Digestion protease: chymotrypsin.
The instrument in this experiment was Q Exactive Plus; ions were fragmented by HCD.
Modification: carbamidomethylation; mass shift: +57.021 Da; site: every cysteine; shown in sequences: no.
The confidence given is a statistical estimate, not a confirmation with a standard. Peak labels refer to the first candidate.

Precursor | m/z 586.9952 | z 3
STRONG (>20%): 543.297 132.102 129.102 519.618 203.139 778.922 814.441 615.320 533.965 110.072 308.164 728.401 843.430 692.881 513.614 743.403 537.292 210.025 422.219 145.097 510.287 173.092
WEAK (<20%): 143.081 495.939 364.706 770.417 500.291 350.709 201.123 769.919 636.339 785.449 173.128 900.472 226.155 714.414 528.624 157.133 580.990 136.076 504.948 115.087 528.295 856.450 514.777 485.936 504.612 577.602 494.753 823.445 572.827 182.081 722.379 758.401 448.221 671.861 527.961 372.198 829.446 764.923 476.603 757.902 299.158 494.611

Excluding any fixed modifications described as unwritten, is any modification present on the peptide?
Negative.

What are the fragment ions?
y1 (132.102), y2 (203.139), y11^2 (572.827), b3 (372.198), b4 (500.291), b5 (615.320), b5^2 (308.164), b6 (728.401), b6^2 (364.706), b7 (843.430), b7^2 (422.219), b9^2 (514.777), b11^2 (636.339), b12^2 (692.881), b13^2 (743.403), b14^2 (778.922), b15^2 (814.441), b5-H2O^2 (299.158), b14-H2O^2 (769.919), parent-H2O^3 (580.990), internal AA-CO (115.087), internal AA (143.081), internal TA-CO (145.097), internal TA (173.092), b14-H2O^2 iso1 (770.417)

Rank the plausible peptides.
RSQKDIDGKKDITAAL - 0.99

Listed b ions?
b3, b4, b5, b6, b7, b9, b11, b12, b13, b14 and b15.